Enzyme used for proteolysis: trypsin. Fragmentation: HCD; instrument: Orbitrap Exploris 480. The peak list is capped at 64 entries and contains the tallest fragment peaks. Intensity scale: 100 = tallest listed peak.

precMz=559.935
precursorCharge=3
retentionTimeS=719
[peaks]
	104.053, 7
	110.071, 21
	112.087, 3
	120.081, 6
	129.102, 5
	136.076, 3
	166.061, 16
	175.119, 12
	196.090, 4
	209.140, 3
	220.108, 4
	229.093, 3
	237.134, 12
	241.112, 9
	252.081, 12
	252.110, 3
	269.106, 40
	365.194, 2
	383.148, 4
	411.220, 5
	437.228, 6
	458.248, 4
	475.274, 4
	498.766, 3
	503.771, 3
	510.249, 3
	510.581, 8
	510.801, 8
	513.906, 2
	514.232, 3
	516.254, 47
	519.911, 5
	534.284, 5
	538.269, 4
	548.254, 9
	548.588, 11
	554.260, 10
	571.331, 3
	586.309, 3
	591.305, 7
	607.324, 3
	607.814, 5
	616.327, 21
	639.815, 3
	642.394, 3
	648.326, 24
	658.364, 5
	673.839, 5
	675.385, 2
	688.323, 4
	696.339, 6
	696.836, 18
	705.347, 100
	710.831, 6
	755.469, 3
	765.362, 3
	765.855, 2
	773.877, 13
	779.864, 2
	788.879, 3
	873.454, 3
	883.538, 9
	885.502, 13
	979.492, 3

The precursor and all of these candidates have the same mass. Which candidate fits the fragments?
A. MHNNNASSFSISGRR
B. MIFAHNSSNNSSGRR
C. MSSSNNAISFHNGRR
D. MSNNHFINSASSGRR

Candidate A. Totals of matched b and y ions: 11 for A, 3 for B, 5 for C and 4 for D.

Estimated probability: 0.99
Annotated peaks:
104.053,imm(M)
110.071,imm(H)
112.087,imm(R-NH3)
120.081,imm(F)
175.119,y1
229.093,int. NN
241.112,a2
252.110,int. HN
269.106,b2
383.148,b3
458.248,y4-NH3
475.274,y4
498.766,y9++
516.254,y14+++
534.284,y10++
554.260,prec-NH3+++
571.331,y5-NH3
591.305,y11++
639.815,y12-NH3++
648.326,y12++
658.364,y6-NH3
675.385,y6
696.339,y13-H2O++
696.836,y13-NH3++
705.347,y13++
765.362,y14-NH3++
773.877,y14++
979.492,y9-NH3